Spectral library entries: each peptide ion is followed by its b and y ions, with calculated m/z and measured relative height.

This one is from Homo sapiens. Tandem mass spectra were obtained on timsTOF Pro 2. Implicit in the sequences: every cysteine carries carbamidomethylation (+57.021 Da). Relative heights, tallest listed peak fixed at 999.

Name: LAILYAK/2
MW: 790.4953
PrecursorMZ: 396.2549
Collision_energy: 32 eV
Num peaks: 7
218.15 644 y2
298.21 870 b3
381.21 999 y3
494.30 226 y4
607.38 846 y5
645.40 451 b6
678.42 516 y6

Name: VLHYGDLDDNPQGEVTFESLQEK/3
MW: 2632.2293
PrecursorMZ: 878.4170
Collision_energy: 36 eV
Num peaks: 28
350.22 574 b3
404.21 831 y3
491.25 801 y8^2
513.28 247 b4
570.30 564 b5
604.33 702 y5
620.29 999 b11^2
633.81 752 y11^2
684.31 485 b12^2
712.83 890 b13^2
733.37 237 y6
746.37 504 y13^2
777.35 791 b14^2
798.41 435 b7
826.88 653 b15^2
880.44 950 y7
913.44 475 b8
950.94 564 b17^2
981.49 761 y8
1028.47 583 b9
1080.56 336 y9
1115.52 495 b20^2
1142.51 326 b10
1142.52 514 y20^2
1209.60 524 y10
1266.62 99 y11
1394.68 534 y12
1553.69 198 b14

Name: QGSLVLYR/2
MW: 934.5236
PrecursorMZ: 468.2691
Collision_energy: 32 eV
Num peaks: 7
273.12 952 b3
338.18 551 y2
451.27 999 y3
550.33 999 y4
663.42 887 y5
750.45 635 y6
807.47 700 y7

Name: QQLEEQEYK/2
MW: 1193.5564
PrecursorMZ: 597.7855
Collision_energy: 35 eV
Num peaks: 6
310.18 757 y2
567.28 999 y4
628.29 656 b5
696.32 484 y5
825.36 272 y6
938.45 121 y7

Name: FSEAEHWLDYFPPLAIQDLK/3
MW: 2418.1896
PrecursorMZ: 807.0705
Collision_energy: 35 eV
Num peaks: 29
235.11 199 b2
260.20 206 y2
364.15 218 b3
375.22 189 y3
435.19 109 b4
449.27 53 y8^2
497.80 999 y9^2
500.73 107 b8^2
503.28 211 y4
558.24 213 b9^2
564.23 95 b5
571.33 158 y10^2
616.37 99 y5
639.77 184 b10^2
687.40 116 y6
701.29 68 b6
713.31 109 b11^2
761.84 182 b12^2
800.49 99 y7
887.37 158 b7
897.54 284 y8
994.59 589 y9
1000.45 68 b8
1115.48 177 b9
1137.05 116 b19^2
1141.66 46 y10
1278.54 298 b10
1419.75 92 y12
1425.61 97 b11

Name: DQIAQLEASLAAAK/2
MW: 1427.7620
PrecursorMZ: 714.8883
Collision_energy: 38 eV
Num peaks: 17
244.09 772 b2
289.19 595 y3
357.18 545 b3
360.22 350 y4
428.21 436 b4
473.31 114 y5
556.27 472 b5
560.34 195 y6
631.38 440 y7
669.36 636 b6
760.42 872 y8
798.40 336 b7
869.44 41 b8
873.50 590 y9
1001.56 681 y10
1072.60 999 y11
1185.68 86 y12

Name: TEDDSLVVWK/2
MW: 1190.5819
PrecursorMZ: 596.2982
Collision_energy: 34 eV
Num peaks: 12
333.19 795 y2
346.12 568 b3
432.26 681 y3
461.15 386 b4
531.33 492 y4
644.41 439 y5
661.27 257 b6
731.45 439 y6
760.34 386 b7
846.47 598 y7
961.50 999 y8
1090.54 144 y9